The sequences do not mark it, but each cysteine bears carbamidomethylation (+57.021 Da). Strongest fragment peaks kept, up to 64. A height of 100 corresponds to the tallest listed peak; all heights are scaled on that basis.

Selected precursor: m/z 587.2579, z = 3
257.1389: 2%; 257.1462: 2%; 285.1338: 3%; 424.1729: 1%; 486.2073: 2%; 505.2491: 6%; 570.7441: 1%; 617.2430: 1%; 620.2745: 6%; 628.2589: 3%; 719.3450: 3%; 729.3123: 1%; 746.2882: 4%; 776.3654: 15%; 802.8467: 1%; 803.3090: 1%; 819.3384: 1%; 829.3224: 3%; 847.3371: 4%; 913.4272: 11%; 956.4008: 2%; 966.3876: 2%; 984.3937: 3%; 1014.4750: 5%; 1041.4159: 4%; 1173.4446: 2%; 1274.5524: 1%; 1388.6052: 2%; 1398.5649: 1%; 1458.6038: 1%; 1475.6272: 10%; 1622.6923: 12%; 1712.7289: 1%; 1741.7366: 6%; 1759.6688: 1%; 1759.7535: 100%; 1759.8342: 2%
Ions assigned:
- 505.2491: y4
- 620.2745: y5 +D
- 719.3450: y6 +V
- 776.3654: y7 +G
- 913.4272: y8 +H
- 1014.4750: y9 +T
- 1274.5524: y11 +ME
- 1388.6052: y12 +N
- 1475.6272: y13 +S
- 1622.6923: y14 +F
- 285.1338: b2 +HF
- 486.2073: b4 +SN
- 617.2430: b5 +M
- 746.2882: b6 +E
- 847.3371: b7 +T
- 424.1729: b7++
- 984.3937: b8 +H
- 1041.4159: b9 +G
- 570.7441: b10++ +V
- 628.2589: b11++ +D
- 1458.6038: y13-NH3
- 729.3123: y13-H2O++
- 802.8467: y14-H2O++
- 829.3224: b7-H2O
- 966.3876: b8-H2O
- 257.1389: a2
- 819.3384: a7
- 956.4008: a8
- 1759.7535: precursor
Peptide: HFSNMETHGVDWGSR, 99%
Modified residues: none
Cleavages seen: 11 of 14
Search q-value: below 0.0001
Stretches of unproven order: W12-R15

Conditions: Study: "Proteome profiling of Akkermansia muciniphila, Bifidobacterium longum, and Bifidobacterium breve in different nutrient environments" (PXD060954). The sample was prepared from Akkermansia muciniphila ATCC BAA-835. Recorded for this sample: strain: ATCC BAA-835; treatment: monoculture; medium: BHI base medium; material: cell pellet; time: 24 h. For digestion, trypsin was used. These spectra were measured on timsTOF Pro.